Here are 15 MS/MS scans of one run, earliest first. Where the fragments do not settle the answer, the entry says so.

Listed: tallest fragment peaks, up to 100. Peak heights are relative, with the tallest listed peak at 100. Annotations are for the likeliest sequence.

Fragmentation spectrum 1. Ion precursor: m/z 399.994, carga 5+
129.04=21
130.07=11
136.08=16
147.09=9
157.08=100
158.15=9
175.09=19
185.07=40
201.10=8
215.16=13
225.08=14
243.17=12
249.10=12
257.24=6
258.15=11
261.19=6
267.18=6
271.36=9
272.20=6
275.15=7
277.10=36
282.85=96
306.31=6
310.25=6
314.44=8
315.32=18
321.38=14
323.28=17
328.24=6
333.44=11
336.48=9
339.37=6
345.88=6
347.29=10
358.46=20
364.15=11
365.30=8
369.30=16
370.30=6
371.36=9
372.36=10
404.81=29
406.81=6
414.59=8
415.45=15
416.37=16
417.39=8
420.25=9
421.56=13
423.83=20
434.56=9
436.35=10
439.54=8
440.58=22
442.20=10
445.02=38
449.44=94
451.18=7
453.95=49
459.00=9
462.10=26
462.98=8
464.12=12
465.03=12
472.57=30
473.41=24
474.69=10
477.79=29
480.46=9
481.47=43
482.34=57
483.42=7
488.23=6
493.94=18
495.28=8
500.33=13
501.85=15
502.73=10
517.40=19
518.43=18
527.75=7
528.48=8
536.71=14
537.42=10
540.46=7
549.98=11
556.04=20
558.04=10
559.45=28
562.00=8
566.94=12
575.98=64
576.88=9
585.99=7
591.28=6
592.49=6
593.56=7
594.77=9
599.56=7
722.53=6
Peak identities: 136.08 Y immonium, 147.09 y1, 157.08 a2, 185.07 b2, 257.24 y2-H2O, 275.15 y2, 451.18 b4, 453.95 b8++, 481.47 y7++, 517.40 y4, 594.77 b10++
Peptide: ALEHKVDLEDYKNQQK with a calcium ion in place of two protons (+37.947 Da) (unlocalised) (prob. 90%)

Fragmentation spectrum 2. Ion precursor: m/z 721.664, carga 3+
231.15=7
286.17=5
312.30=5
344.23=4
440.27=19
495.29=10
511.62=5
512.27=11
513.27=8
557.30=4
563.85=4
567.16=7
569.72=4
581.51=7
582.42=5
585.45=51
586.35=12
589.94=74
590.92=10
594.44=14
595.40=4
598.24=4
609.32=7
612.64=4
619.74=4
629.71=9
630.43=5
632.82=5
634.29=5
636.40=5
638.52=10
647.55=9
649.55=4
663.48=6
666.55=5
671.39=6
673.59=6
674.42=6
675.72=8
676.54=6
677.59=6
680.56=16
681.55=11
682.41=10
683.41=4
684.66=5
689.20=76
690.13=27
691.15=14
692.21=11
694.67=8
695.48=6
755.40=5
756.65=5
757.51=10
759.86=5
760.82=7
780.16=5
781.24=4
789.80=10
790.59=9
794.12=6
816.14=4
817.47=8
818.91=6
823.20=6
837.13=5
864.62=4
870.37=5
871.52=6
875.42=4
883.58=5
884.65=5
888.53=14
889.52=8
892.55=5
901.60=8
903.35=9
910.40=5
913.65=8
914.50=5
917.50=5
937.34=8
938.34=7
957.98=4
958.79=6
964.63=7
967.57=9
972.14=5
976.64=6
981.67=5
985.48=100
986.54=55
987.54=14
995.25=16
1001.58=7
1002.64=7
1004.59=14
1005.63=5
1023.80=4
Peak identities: 231.15 b2, 312.30 y2, 344.23 b3, 495.29 b4, 585.45 y5, 586.35 y5 isotope, 589.94 y11++, 609.32 b5, 638.52 y12-H2O++, 647.55 y12++, 675.72 y13++, 757.51 y7, 789.80 b15++, 870.37 b8, 913.65 y8, 914.50 y8 isotope, 985.48 b9, 986.54 b9 isotope, 995.25 b19++
Peptide: MVLENFGGDGHARGDSVSHR + a sodium ion in place of a proton (+21.982 Da) (site open) (prob. 90%)

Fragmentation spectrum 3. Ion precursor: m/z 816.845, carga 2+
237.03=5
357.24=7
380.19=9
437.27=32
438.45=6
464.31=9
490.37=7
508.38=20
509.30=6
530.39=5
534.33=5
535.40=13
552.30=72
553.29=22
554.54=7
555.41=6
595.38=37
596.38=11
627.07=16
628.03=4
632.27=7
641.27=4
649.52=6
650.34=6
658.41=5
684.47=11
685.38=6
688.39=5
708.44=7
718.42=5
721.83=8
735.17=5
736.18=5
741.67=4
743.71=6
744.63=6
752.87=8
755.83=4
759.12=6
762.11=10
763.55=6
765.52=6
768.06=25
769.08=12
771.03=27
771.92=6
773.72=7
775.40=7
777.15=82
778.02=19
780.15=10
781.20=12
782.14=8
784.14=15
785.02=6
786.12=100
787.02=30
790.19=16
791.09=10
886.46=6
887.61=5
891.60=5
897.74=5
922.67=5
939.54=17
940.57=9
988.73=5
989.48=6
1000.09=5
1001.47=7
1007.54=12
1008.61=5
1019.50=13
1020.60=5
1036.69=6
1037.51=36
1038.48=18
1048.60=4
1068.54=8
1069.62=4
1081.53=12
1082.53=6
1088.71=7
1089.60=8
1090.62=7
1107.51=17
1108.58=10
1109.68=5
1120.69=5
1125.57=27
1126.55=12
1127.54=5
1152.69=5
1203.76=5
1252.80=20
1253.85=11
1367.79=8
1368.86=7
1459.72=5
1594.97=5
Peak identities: 437.27 y3, 490.37 b4-H2O, 508.38 b4, 509.30 b4 isotope, 534.33 y4-H2O, 535.40 y4-NH3, 552.30 y4, 553.29 y4 isotope, 595.38 b5, 596.38 b5 isotope, 688.39 y5-NH3, 752.87 y12++, 1038.48 y8, 1081.53 b9, 1082.53 b9 isotope, 1107.51 y9-H2O, 1108.58 y9-H2O isotope, 1125.57 y9, 1126.55 y9 isotope
Peptide: KTYDSYLGDDYVR with a calcium ion in place of two protons (+37.947 Da) (unlocalised) (prob. 90%)

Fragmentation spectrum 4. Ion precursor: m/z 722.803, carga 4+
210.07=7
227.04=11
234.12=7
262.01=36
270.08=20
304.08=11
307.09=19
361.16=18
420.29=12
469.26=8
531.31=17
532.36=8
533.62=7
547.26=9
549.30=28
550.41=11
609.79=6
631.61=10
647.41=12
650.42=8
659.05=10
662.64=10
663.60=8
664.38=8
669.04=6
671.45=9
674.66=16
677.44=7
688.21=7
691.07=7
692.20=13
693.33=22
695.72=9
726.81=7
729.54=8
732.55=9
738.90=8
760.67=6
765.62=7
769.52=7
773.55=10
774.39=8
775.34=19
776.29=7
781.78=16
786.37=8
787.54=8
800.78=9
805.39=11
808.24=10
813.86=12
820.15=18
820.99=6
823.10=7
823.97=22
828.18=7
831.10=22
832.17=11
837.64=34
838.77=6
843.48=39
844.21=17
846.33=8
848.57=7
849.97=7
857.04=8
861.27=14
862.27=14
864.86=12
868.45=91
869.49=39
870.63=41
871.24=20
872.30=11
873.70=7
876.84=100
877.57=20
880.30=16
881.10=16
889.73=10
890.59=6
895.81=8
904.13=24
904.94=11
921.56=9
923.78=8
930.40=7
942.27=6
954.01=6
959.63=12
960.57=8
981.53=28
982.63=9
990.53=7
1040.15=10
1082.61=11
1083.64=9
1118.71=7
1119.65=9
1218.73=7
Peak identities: 234.12 a2, 262.01 b2, 307.09 y2, 361.16 b3, 420.29 y3, 531.31 y4-H2O, 532.36 y4-H2O isotope, 547.26 b5, 549.30 y4, 550.41 y4 isotope, 664.38 y5, 671.45 b12++, 843.48 y22+++, 868.45 y7, 869.49 y7 isotope, 876.84 y23+++, 904.13 b16++, 959.63 y16++, 981.53 y8, 982.63 y8 isotope, 1082.61 y9, 1083.64 y9 isotope
Peptide: TC(+57.02)VADESHAGC(+57.02)DKSLHTLFGDELC(+57.02)K + a calcium ion in place of two protons (+37.947 Da) (site open) (prob. 90%)

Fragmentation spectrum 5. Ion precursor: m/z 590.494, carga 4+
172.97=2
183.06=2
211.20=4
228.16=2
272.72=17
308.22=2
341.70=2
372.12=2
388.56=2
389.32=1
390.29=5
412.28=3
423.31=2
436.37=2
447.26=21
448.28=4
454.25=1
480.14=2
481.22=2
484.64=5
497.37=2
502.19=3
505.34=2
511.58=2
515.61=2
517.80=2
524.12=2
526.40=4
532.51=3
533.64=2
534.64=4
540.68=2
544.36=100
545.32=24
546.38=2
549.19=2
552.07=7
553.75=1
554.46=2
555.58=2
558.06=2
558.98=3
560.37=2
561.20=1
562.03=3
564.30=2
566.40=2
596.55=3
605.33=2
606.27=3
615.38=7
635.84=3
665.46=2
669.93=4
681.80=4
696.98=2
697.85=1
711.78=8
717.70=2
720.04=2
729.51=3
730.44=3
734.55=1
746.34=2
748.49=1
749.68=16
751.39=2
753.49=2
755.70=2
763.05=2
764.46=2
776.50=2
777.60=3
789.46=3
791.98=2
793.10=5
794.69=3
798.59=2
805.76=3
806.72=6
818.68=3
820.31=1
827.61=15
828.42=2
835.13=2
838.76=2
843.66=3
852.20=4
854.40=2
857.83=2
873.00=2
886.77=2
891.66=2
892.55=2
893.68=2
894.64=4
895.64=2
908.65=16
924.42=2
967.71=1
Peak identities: none made
Peptide: unknown

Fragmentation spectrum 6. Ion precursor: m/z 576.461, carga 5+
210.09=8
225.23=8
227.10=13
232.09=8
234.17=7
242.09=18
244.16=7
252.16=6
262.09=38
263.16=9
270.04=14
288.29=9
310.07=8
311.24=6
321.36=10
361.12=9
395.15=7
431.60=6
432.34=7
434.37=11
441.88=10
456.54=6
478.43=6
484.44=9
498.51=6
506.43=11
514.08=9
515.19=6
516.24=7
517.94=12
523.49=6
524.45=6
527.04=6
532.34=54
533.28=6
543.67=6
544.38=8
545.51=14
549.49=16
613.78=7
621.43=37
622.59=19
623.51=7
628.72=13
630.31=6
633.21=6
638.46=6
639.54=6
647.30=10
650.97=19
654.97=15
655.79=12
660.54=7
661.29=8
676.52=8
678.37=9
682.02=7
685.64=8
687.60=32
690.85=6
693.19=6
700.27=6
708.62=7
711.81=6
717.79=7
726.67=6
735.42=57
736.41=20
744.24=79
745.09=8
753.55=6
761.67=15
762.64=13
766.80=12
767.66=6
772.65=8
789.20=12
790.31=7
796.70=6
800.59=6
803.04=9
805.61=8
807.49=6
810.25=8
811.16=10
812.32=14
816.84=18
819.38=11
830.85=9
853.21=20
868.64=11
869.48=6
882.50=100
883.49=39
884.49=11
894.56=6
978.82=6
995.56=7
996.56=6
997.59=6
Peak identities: 234.17 a2, 244.16 b2-H2O, 262.09 b2, 321.36 y2, 361.12 b3, 432.34 b4, 434.37 y3, 441.88 y7++ or b8-H2O++, 676.52 b6, 678.37 y5, 735.42 y6, 736.41 y6 isotope, 882.50 y7, 883.49 y7 isotope, 995.56 y8
Peptide: TC(+57.02)VADESHAGC(+57.02)EKSLHTLFGDELC(+71.04)K (prob. 70%)

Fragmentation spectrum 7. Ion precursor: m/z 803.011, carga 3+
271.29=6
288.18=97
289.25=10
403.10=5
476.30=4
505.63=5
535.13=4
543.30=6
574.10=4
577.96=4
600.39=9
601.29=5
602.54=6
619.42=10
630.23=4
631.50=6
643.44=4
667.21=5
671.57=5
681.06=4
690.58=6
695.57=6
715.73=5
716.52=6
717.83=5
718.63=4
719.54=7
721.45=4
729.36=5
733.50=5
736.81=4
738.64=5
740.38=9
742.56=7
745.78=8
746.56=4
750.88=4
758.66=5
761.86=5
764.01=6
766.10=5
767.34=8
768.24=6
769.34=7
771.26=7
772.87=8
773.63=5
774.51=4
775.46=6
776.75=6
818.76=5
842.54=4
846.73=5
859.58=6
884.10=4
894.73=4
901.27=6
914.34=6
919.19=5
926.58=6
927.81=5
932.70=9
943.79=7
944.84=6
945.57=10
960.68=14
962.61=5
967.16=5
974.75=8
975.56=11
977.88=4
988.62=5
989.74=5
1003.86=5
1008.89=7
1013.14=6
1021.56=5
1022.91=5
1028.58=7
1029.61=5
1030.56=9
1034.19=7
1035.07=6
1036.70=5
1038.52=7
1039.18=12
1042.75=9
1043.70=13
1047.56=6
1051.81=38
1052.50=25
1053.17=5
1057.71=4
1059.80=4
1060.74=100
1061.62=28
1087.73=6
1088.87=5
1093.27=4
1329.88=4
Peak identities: 288.18 y2, 600.39 b11++, 619.42 y5, 745.78 y19+++, 932.70 b9, 960.68 y8, 1051.81 b19-H2O++, 1060.74 b19++
Peptide: GDFAKANNNDNTFNQVSEDLR, carrying a calcium ion in place of two protons (+37.947 Da) at an undetermined site (prob. 90%)

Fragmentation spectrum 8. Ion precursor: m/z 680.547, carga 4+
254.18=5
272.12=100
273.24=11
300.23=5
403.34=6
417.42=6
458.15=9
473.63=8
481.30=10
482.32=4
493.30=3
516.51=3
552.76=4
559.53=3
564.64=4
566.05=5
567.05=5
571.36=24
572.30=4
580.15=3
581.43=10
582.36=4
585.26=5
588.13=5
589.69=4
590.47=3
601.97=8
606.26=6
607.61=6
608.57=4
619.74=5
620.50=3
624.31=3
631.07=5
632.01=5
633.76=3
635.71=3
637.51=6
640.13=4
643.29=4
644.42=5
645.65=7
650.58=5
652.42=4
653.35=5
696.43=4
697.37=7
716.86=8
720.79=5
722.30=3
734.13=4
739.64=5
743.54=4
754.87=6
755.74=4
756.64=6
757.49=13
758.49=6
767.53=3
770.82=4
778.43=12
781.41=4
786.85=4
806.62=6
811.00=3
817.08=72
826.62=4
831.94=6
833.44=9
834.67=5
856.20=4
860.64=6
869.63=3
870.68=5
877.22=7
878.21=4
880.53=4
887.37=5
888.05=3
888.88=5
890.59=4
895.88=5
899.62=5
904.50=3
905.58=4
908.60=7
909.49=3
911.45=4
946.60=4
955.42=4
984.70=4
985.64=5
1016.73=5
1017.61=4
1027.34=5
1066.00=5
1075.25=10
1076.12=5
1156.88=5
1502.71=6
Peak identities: 272.12 y2, 458.15 y4, 473.63 b8++, 481.30 b4, 482.32 b4 isotope, 571.36 y5, 572.30 y5 isotope, 696.43 b6, 757.49 y7, 758.49 y7 isotope, 817.08 b21+++, 833.44 b7, 904.50 y8, 946.60 b8, 1075.25 b18++
Peptide: HNNDSQHIWESDSNEFSVIADPR with a sodium ion in place of a proton (+21.982 Da) (unlocalised) (prob. 90%)

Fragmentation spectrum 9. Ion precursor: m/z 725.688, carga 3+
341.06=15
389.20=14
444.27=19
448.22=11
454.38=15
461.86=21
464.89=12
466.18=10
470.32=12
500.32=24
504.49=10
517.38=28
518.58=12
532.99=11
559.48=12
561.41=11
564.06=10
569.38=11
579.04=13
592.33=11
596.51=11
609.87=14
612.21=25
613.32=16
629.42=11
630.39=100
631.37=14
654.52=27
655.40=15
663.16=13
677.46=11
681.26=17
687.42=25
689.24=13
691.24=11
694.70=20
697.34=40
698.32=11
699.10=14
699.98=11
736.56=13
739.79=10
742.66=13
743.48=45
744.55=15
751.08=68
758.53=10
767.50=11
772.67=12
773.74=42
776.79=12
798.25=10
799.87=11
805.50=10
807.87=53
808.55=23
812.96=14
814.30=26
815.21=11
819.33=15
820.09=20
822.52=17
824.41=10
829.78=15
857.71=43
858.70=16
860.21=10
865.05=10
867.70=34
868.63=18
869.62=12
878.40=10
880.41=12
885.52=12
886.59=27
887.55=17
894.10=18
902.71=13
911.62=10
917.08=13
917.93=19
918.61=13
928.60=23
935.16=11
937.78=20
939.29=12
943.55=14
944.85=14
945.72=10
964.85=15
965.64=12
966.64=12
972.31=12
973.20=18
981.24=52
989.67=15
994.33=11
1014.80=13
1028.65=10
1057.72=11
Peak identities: none made
Peptide: no peptide assigned

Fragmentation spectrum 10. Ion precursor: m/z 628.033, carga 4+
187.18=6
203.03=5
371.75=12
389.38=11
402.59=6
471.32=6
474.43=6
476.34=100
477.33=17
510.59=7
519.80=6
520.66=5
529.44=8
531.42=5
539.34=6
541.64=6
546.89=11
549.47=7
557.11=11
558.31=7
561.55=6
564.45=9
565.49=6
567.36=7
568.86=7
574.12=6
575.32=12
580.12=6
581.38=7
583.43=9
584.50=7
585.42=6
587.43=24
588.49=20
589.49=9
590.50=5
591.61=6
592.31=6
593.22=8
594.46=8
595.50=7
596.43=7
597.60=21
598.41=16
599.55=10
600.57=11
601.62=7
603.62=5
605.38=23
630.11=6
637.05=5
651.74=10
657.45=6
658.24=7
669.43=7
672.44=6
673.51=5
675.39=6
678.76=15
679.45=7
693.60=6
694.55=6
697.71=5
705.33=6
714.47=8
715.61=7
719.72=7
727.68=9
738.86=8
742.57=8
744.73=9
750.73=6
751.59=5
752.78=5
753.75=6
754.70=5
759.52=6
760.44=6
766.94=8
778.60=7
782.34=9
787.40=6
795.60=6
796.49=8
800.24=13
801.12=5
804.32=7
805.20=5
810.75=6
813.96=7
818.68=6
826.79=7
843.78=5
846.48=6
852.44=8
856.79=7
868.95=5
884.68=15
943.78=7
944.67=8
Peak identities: 371.75 y6++, 389.38 y3, 476.34 y4, 477.33 y4 isotope, 557.11 b4-H2O, 564.45 y14+++, 575.32 b4, 587.43 y5-H2O, 605.38 y5, 678.76 b16+++, 727.68 b11++, 742.57 y6, 744.73 y18+++, 782.34 y13++ or y19-H2O+++, 884.68 b14++
Peptide: M(+15.99)MEEIMKYETLISNHESTIR + a calcium ion in place of two protons (+37.947 Da) (site open) (prob. 45%); MM(+15.99)EEIMKYETLISNHESTIR with a calcium ion in place of two protons (+37.947 Da); the site is not settled (prob. 35%); MMEEIM(+15.99)KYETLISNHESTIR with a calcium ion in place of two protons (+37.947 Da) (unlocalised) (prob. 10%)

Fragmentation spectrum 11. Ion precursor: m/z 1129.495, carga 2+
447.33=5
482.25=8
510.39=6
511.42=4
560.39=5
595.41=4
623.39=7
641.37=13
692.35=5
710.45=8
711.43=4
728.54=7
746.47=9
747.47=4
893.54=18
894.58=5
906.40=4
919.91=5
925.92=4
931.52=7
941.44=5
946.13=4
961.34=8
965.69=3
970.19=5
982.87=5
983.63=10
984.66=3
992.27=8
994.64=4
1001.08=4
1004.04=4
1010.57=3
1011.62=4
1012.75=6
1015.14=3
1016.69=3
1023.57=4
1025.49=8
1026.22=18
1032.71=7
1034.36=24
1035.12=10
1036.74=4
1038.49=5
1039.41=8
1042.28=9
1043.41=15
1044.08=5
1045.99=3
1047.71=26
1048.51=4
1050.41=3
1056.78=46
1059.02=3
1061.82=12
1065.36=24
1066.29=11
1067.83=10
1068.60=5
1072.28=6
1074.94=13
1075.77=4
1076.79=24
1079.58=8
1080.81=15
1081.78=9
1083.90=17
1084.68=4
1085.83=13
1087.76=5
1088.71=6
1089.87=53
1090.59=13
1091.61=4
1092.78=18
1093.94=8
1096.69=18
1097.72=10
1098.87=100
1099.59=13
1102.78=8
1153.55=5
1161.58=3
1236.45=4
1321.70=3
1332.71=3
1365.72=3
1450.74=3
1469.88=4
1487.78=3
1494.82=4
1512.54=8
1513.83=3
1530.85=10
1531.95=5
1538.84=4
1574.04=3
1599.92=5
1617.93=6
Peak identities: 447.33 y4, 510.39 b5-H2O, 560.39 y5, 623.39 b6-H2O, 641.37 b6, 710.45 b7-H2O, 711.43 b7-H2O isotope, 746.47 y6, 747.47 y6 isotope, 893.54 y7, 894.58 y7 isotope, 965.69 b10-H2O, 983.63 b10, 984.66 b10 isotope, 992.27 b18++, 1043.41 y8-NH3, 1056.78 b19++, 1065.36 y19++, 1079.58 b11-H2O, 1161.58 y9, 1332.71 y11, 1365.72 b13, 1494.82 b14-H2O, 1513.83 y13-NH3, 1530.85 y13, 1531.95 y13 isotope, 1599.92 y14-H2O, 1617.93 y14
Peptide: EGFGHLSPTGNTEFWLGNEK + a calcium ion in place of two protons (+37.947 Da) (site open) (prob. 90%)

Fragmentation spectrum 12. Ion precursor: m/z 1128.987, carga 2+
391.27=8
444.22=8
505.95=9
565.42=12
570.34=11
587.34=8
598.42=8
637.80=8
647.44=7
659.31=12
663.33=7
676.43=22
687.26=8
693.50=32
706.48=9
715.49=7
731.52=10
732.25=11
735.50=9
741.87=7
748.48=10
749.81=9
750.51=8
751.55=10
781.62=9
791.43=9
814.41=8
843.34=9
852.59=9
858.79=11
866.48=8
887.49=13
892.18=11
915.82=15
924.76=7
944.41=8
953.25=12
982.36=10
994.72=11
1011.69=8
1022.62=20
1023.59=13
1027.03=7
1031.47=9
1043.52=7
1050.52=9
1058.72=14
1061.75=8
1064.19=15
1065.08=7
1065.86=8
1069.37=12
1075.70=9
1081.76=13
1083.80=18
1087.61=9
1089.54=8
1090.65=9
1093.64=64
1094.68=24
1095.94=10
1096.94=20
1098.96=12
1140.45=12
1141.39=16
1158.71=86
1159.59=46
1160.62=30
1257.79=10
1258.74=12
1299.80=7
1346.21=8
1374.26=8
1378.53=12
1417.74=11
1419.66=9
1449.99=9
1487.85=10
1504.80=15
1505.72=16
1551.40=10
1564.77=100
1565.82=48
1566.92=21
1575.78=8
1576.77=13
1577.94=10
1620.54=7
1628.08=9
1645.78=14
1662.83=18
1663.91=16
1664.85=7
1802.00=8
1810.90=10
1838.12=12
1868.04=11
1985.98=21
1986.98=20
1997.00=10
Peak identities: 391.27 y3, 565.42 y5, 676.43 y6-NH3, 693.50 y6, 735.50 b8-H2O, 1022.62 y18++, 1043.52 y9-H2O, 1093.64 y20++, 1158.71 y10, 1159.59 y10 isotope, 1257.79 y11, 1417.74 y12, 1504.80 y13, 1505.72 y13 isotope, 1564.77 b15, 1565.82 b15 isotope, 1575.78 y14, 1645.78 y15-NH3, 1662.83 y15, 1663.91 y15 isotope, 1985.98 a19, 1997.00 b19-NH3
Peptide: AAASFFSASC(+57.02)VPC(+57.02)ADQSSFPK with a sodium ion in place of a proton (+21.982 Da); the site is not settled (prob. 90%)

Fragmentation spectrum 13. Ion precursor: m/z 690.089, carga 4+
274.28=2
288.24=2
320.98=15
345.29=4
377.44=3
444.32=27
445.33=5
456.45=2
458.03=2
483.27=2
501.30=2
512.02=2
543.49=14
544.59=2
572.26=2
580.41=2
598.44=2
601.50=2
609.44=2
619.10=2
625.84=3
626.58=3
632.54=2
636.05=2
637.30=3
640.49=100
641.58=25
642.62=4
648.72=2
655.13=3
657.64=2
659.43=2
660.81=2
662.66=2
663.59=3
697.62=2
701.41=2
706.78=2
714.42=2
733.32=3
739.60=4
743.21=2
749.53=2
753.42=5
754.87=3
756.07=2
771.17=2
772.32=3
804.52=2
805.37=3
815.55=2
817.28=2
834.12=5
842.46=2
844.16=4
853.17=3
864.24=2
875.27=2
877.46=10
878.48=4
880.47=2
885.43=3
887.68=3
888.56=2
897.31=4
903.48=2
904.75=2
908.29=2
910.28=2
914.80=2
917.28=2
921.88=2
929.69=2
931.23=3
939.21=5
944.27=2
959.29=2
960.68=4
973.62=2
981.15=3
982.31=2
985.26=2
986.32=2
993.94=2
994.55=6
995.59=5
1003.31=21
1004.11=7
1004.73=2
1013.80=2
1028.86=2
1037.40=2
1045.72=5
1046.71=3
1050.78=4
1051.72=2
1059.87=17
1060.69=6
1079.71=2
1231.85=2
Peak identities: 320.98 y6++, 345.29 y3, 444.32 y4, 445.33 y4 isotope, 543.49 y5, 544.59 y5 isotope, 601.50 b5, 640.49 y6, 641.58 y6 isotope, 753.42 y7, 877.46 y24+++, 1003.31 b18++, 1045.72 b9, 1046.71 b9 isotope, 1059.87 b19++
Peptide: KTFSHELSDFGLESTTGEIPVVAVR, carrying a calcium ion in place of two protons (+37.947 Da) at an undetermined site (prob. 90%)

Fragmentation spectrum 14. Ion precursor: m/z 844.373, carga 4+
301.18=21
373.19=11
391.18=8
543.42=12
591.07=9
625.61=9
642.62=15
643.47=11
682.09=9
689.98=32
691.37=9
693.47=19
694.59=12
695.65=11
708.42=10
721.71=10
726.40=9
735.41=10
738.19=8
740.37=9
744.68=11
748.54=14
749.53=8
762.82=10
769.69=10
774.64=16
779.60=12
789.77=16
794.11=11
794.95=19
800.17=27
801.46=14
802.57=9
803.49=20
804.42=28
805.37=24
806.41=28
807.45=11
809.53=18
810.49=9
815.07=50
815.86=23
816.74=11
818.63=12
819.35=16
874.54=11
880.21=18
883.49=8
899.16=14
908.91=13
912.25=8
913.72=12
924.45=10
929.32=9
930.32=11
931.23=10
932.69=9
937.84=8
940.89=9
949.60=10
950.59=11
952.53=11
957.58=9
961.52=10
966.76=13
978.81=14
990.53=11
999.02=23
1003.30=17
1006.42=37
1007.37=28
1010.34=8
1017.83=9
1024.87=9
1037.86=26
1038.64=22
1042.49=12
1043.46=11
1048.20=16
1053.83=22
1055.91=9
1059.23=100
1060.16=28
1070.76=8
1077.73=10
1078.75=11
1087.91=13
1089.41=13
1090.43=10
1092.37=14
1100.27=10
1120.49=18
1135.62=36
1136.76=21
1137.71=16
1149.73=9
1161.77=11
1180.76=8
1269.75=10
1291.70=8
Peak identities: none made
Peptide: no peptide assigned

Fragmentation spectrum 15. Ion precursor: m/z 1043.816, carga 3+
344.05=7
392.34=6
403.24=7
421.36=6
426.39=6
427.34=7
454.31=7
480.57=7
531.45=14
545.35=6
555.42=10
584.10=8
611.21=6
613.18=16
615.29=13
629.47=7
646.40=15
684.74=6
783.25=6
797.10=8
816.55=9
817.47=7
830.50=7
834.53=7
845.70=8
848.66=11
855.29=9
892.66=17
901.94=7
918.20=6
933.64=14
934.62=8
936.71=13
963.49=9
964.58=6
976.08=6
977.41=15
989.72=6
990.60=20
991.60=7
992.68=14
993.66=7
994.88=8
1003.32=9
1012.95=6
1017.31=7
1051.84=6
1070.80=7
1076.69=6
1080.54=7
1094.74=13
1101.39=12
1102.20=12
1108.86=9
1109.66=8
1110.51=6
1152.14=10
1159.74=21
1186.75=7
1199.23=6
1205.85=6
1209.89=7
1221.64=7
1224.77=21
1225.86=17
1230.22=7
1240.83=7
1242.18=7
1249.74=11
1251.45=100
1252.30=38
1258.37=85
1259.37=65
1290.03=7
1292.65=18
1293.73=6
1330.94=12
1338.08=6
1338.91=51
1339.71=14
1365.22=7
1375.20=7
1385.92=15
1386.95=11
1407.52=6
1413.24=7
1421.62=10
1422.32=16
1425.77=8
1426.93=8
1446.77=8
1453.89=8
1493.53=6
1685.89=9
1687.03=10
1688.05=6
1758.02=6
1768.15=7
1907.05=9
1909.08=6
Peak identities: 403.24 y3, 427.34 a4, 531.45 y4, 613.18 y10++, 646.40 y5, 933.64 y8, 934.62 y8 isotope, 936.71 y16++, 1152.14 y20++, 1224.77 y10, 1225.86 y10 isotope, 1251.45 y22++, 1258.37 b11, 1259.37 b11 isotope, 1338.91 y11, 1421.62 b25++, 1425.77 y12, 1685.89 y14, 1687.03 y14 isotope
Peptide: FGSYC(+71.04)PTTC(+57.02)GIADFLSNYQTSVDKDLR (prob. 90%)
Order taken from the database: F1-C5, P6-T7, T8-I11, A12-D13, F14-L15, Y18-Q19, T20-V22, L26-R27

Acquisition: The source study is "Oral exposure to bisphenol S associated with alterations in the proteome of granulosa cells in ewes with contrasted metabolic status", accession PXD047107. The sample was taken from Ovis aries. The study examines how chronic oral bisphenol S exposure (0 or 50 µg/kg/day) affects the granulosa cell proteome of ewes on restricted or well-fed diets, in a 2x2 design with 4 pooled biological replicates per group. Granulosa cells lysed in SDS buffer; 50 µg protein run on SDS-PAGE, cut into 4 strips, in-gel reduced, alkylated, trypsin digested, C18 cleaned; nanoLC (C18, 90 min gradient) on LTQ Orbitrap Velos Pro, positive DDA top-20 CID. The digest was prepared with trypsin. Run on LTQ Orbitrap Velos. MS2 resolution: low (0.5 m/z tolerance).